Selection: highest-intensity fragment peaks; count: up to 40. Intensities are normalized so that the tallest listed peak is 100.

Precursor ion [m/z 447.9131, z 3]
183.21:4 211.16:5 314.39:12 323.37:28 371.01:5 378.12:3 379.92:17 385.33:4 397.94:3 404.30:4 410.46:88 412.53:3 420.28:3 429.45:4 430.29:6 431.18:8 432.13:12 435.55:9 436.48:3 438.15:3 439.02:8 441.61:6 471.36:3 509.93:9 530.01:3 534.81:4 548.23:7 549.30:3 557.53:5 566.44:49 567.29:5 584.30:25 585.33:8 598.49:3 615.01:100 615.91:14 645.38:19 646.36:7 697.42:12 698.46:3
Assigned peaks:
y_3 +THK 385.33
y_4 +Y 548.23
y_5 +P 645.38
y_5^2+ 323.37
y_6^2+ +L 379.92
y_8^2+ +ME 509.93
y_9^2+ +I 566.44
y_10^2+ +P 615.01
y_10^3+ 410.46
b_2 +LP 211.16
b_5 +IME 584.30
b_6 +L 697.42
b_10^2+ 598.49
y_5-H2O^2+ 314.39
a_2 183.21
y_4 isotope 549.30
b_5 isotope 585.33
y_5 isotope 646.36
b_6 isotope 698.46
Rank 1: LPIMELPYTHK
Confidence: 0.99
Modified residues: none
Molecular formula: C63H100N14O16S
Calculated mass: 1340.7162 Da
Backbone bonds with an ion: 8 of 10
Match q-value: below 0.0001
Neutral mass: 1340.717 Da
Stretches of unproven order: M4-E5, T9-H10

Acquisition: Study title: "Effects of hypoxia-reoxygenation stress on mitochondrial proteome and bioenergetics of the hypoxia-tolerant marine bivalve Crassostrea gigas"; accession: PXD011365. Biological source: Magallana gigas. Proteins were proteolysed with trypsin. Fragment m/z values are accurate only to about 0.5.